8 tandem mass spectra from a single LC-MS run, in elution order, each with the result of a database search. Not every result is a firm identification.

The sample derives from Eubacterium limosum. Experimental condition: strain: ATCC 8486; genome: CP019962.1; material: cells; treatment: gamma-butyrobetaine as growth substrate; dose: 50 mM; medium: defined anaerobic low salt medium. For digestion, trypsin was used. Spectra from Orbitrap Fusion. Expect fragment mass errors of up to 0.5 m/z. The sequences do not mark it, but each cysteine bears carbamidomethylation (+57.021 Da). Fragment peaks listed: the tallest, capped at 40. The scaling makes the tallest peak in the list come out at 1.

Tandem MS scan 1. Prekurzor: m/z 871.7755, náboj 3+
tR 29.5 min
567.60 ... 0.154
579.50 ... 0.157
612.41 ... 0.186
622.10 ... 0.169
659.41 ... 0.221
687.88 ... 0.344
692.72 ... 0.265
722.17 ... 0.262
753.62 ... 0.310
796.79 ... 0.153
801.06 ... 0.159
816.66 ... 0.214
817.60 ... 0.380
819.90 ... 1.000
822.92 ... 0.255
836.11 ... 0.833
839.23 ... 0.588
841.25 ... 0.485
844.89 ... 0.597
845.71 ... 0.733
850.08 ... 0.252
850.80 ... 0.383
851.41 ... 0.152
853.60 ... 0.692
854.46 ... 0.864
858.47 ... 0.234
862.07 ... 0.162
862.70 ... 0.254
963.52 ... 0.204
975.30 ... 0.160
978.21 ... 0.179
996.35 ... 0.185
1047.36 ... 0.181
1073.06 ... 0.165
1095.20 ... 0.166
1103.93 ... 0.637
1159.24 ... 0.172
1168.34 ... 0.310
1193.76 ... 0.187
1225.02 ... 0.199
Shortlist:
#1 VQEHKPDIIGLSGMQQETTIEMK with an M+1 precursor (0.98)
Assignments: 722.17 y6, 851.41 y7, 659.41 b12++, 687.88 b13++, 753.62 b14++, 817.60 b15++, 1047.36 b19++, 1103.93 b20++, 1168.34 b21++, 822.92 b22+++, 1159.24 b21-H2O++, 996.35 y18++ or b18++

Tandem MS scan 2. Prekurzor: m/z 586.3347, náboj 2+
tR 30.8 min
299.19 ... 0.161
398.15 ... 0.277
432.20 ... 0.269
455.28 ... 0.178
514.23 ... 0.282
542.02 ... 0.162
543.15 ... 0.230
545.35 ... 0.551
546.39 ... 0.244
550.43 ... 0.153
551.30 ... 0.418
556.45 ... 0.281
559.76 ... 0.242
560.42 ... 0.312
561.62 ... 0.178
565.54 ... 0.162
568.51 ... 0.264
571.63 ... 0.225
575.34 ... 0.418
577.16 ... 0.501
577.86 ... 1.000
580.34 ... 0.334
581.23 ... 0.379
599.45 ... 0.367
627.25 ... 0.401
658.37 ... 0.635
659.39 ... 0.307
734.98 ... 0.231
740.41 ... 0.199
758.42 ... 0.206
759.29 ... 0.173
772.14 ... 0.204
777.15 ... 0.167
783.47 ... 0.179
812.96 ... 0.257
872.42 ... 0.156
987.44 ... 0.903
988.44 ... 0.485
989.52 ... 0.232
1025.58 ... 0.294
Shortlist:
#1 LADDVLLQ(deam)GVK (0.95)
Assignments: 432.20 y4, 545.35 y5, 658.37 y6, 872.42 y8, 987.44 y9, 514.23 b5, 627.25 b6, 740.41 b7, 1025.58 b10, 398.15 b4-NH3, 577.16 precursor-H2O++, 546.39 y5 iso1, 659.39 y6 iso1, 988.44 y9 iso1

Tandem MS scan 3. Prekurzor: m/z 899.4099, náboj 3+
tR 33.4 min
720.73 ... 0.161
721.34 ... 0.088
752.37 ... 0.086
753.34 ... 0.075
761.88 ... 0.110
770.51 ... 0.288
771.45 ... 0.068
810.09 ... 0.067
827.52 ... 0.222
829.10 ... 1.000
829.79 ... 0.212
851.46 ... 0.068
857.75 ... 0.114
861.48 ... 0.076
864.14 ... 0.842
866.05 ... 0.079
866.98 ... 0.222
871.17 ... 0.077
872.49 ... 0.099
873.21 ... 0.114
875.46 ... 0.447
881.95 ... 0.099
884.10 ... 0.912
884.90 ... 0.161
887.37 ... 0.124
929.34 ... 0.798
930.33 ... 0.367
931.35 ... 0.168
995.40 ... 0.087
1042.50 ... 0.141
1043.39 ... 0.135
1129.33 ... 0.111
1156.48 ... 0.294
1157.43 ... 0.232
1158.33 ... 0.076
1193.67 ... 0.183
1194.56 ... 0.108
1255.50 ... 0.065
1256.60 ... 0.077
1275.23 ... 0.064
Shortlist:
#1 LSDHNWNQSTQEVNLPDFMEYK with an M+1 precursor (0.90)
Assignments: 929.34 y7, 1042.50 y8, 1156.48 y9, 1255.50 y10, 861.48 y21+++, 995.40 b8, 720.73 b12++, 770.51 b13++, 827.52 b14++, 884.10 b15++, 1129.33 b19++, 1193.67 b20++, 1275.23 b21++, 930.33 y7 iso1, 1157.43 y9 iso1

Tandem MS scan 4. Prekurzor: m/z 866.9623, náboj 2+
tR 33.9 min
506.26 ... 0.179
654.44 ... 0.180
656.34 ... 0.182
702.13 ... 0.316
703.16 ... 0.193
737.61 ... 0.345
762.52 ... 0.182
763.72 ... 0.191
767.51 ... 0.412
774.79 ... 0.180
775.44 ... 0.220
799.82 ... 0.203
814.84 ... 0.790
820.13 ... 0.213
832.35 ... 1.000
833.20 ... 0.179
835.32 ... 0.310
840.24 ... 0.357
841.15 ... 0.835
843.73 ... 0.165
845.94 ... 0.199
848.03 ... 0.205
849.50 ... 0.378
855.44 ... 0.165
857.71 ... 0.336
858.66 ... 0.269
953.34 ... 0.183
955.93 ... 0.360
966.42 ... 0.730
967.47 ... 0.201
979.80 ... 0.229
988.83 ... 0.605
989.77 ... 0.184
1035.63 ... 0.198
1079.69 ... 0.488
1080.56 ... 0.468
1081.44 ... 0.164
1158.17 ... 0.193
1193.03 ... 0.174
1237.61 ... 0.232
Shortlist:
#1 ALGLEGLLN(deam)AQGVTTM(ox)K (0.75)
#2 ALGLEGLLNAQ(deam)GVTTM(ox)K (0.05)
The doubt is over which residue is modified.
Assignments, taking the likeliest candidate: 966.42 y9, 1079.69 y10, 654.44 b7, 767.51 b8, 953.34 b10, 1237.61 b13, 857.71 precursor-H2O++, 967.47 y9 iso1

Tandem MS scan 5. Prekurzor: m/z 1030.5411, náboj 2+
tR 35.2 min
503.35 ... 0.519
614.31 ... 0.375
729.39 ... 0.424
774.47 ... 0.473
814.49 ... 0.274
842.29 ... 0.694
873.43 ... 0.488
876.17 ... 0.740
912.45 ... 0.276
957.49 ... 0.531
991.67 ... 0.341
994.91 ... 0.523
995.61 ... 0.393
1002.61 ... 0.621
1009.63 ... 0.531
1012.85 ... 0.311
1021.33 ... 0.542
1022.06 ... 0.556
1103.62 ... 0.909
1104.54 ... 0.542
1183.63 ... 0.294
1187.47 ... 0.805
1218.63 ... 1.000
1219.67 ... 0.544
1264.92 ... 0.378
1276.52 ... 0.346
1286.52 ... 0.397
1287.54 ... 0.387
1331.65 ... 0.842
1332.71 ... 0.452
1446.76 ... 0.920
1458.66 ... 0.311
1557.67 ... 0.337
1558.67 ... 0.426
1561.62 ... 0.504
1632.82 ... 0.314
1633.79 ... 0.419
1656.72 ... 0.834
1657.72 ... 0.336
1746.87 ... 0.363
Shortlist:
#1 GKELAN(deam)DLDTEVTAVVLGSK (0.98)
Assignments: 503.35 y5, 774.47 y8, 873.43 y9, 1002.61 y10, 1103.62 y11, 1218.63 y12, 1331.65 y13, 1446.76 y14, 1561.62 y15, 1632.82 y16, 614.31 b6, 729.39 b7, 842.29 b8, 957.49 b9, 1187.47 b11, 1286.52 b12, 1458.66 b14, 1557.67 b15, 1656.72 b16, 814.49 a8, 1021.33 precursor-H2O++, 1104.54 y11 iso1, 1219.67 y12 iso1, 1287.54 b12 iso1, 1332.71 y13 iso1, 1657.72 b16 iso1

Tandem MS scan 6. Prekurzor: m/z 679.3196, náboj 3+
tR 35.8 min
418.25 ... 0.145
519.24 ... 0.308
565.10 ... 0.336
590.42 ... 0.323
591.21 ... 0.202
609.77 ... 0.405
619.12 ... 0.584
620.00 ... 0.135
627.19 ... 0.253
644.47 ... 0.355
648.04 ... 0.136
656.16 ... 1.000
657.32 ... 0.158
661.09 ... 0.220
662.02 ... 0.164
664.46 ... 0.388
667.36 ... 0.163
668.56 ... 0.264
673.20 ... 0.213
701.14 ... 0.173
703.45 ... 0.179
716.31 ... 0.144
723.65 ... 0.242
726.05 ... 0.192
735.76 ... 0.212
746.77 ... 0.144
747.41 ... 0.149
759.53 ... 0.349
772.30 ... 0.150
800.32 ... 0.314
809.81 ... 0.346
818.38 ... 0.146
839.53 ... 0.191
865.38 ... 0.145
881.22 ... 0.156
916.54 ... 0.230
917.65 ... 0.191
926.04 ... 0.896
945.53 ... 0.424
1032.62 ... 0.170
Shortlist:
#1 DDQN(deam)NIVGFDVDLATEAAK (0.45)
#2 DDQNN(deam)IVGFDVDLATEAAK (0.45)
#3 DDQ(deam)NNIVGFDVDLATEAAK (0.10)
The doubt is over which residue is modified.
Assignments, taking the likeliest candidate: 418.25 y4, 519.24 y5, 703.45 y7, 818.38 y8, 1032.62 y10, 619.12 y12++, 668.56 y13++, 701.14 b6, 800.32 b7, 609.77 b11++, 667.36 b12++, 759.53 b14++, 809.81 b15++, 945.53 b18++, 865.38 b16-H2O++, 590.42 y6 or y11++, 839.53 y16++ or b8-H2O

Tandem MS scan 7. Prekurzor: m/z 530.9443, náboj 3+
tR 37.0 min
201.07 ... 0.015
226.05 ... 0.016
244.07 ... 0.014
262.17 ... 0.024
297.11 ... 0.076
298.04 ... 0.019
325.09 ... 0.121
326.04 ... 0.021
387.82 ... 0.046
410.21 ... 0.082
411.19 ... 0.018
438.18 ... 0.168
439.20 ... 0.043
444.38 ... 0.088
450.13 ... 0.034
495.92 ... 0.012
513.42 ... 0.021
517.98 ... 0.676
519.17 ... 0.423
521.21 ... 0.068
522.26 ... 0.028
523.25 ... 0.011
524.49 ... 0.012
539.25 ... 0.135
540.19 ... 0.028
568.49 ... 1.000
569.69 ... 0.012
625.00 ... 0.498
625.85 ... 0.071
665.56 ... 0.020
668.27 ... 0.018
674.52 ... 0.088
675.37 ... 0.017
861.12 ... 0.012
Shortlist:
#1 ENVLTFIHLFN(deam)DK (0.90)
Assignments: 262.17 y2, 387.82 y6++, 444.38 y7++, 517.98 y8++, 568.49 y9++, 625.00 y10++, 674.52 y11++, 450.13 y11+++, 325.09 b3-H2O, 438.18 b4-H2O, 539.25 b5-H2O

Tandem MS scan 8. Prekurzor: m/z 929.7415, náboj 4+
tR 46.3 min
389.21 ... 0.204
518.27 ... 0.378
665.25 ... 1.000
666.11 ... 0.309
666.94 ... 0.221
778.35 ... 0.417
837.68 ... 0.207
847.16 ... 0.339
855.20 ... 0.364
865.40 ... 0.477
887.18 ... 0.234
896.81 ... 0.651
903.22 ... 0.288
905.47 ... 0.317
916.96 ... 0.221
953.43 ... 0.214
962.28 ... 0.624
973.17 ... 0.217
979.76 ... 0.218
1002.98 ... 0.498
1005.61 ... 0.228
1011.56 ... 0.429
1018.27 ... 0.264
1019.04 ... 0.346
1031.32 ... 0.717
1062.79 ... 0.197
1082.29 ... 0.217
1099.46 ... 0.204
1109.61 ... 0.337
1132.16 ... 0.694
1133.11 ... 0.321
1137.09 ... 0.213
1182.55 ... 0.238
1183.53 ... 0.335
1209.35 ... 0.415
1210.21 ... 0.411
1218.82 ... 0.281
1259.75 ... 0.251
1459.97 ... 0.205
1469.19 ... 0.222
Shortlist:
#1 EAILSPLLETEIDGATGVLLNITAGEDLSLFEVDR with an M+2 precursor (0.80)
#2 EAILSPLLETEIDGATGVLLN(deam)ITAGEDLSLFEVDR with an M+1 precursor (0.10)
The extra dalton could be deamidation or an isotope peak.
Assignments, taking the likeliest candidate: 389.21 y3, 518.27 y4, 665.25 y5, 778.35 y6, 865.40 y7, 1002.98 y18++, 1031.32 y19++, 1259.75 y24++, 837.68 b8, 905.47 b18++, 962.28 b19++, 1019.04 b20++, 1132.16 b22++, 1182.55 b23++, 1469.19 b29++, 847.16 b17-H2O++, 1209.35 b24-H2O++, 1459.97 b29-H2O++, 1137.09 y22-NH3++ or y22-H2O++, 666.11 y5 iso1